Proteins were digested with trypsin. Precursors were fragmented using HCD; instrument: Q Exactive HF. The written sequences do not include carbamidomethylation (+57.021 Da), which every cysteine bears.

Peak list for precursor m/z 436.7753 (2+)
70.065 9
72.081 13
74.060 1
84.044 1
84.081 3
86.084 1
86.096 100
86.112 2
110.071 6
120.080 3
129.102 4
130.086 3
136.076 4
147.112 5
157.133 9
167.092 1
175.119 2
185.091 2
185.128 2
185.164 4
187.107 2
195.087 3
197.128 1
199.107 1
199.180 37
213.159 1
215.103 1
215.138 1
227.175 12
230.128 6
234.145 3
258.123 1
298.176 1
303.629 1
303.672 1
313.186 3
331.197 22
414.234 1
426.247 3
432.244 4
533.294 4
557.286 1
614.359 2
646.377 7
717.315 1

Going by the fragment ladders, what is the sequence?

For precursor m/z 436.7753 and charge 2+: neutral mass 871.536 Da.

y ions in order from the C-terminus, measured from water plus a proton (19.018):
y1 147.112: +128.094 = K
y2 234.145: +87.033 = S
y3 331.197: +97.052 = P
y4 432.244: +101.047 = T
y5 533.294: +101.050 = T
y6 646.377: +113.083 = L/I
Between the last y ion and the whole peptide (MH+): 226.17 = a gap consistent with L/I + L/I

These steps get as far as [226.17]LTTPSK, leaving the gaps open. I and L are not distinguished.

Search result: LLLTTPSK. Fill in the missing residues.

The gap of 226.17 is LL, calculated 226.168.
Its calculated mass is 871.538 Da, and the precursor gives 871.536.

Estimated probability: 0.99
Fragment assignments: 70.065 (imm P), 74.060 (imm T), 84.081 (imm K-NH3), 86.096 (imm L/I), 129.102 (y1-H2O), 130.086 (y1-NH3), 147.112 (y1), 185.091 (int(PS)), 197.128 (int(LT-H2O)), 199.107 (int(TP)), 199.180 (a2), 215.138 (int(LT)), 227.175 (b2), 234.145 (y2), 313.186 (y3-H2O), 331.197 (y3), 414.234 (y4-H2O), 432.244 (y4), 533.294 (y5), 646.377 (y6)